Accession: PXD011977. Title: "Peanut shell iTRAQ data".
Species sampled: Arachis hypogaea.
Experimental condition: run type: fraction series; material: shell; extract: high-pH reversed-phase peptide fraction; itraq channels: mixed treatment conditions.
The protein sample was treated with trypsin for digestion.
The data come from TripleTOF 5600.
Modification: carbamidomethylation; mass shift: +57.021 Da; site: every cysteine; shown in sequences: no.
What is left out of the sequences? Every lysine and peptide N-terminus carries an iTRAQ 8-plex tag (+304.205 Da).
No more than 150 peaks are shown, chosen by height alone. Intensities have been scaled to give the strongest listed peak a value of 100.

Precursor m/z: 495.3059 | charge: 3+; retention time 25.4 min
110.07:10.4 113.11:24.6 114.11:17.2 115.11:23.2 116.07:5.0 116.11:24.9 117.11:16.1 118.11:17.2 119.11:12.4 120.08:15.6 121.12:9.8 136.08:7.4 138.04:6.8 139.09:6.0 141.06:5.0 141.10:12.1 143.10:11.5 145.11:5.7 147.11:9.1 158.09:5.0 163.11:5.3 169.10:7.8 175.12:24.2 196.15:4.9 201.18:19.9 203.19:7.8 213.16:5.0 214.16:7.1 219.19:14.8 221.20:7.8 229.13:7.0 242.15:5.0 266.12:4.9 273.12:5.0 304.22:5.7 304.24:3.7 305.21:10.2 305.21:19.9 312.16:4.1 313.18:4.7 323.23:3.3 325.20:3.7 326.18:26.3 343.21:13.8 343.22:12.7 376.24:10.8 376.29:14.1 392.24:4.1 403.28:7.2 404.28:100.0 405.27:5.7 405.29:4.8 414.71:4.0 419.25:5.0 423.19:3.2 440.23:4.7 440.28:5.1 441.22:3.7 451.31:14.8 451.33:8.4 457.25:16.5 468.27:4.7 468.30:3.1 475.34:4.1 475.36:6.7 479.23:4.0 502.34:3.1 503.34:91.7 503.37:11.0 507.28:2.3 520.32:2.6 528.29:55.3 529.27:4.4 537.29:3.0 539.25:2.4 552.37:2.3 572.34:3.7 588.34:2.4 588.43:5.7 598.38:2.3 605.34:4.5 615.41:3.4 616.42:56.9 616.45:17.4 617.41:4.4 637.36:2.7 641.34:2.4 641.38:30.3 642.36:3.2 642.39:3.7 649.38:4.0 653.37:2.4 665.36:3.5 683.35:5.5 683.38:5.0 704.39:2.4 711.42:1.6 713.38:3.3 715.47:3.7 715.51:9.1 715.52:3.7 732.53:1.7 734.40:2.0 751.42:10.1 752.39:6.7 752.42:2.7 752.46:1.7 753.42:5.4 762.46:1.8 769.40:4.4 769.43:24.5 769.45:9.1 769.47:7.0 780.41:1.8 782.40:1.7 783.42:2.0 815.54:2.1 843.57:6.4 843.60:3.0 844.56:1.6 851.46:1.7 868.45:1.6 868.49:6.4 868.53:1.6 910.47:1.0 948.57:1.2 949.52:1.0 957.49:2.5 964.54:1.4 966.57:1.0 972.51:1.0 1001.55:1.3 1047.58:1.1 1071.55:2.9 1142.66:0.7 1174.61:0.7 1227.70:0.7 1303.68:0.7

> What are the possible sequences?
VVLVQIANPAR
Conf.: 0.99

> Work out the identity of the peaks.
reporter = 113.11, reporter = 114.11, reporter = 115.11, reporter = 116.11, reporter = 117.11, reporter = 118.11, reporter = 119.11, reporter = 121.12, y1+ = 175.12, int. VL = 213.16, y4++ = 229.13, whole tag = 305.21, y3-H2O+ = 325.20, y3-NH3+ = 326.18, y3+ = 343.21, a1+ = 376.29, b1+ = 404.28, y4-NH3+ = 440.23, y4+ = 457.25, a2+ = 475.36, b2+ = 503.34, y5+ = 528.29, a3+ = 588.43, y6+ = 641.38, b4+ = 715.51, y7+ = 769.43, b5+ = 843.57, y8-NH3+ = 851.46, y8+ = 868.49, y9-NH3+ = 964.54

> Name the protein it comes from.
alpha,alpha-trehalose-phosphate synthase (UDP-forming) (DS421_19g672170, A0A6B9VFY2), residues 369 to 379; number of other genes with the same peptide: 4.

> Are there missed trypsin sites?
Missed cleavages: none.

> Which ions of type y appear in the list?
y1, y3, y4, y5, y6, y7 and y8.

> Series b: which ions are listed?
b1, b2, b4 and b5.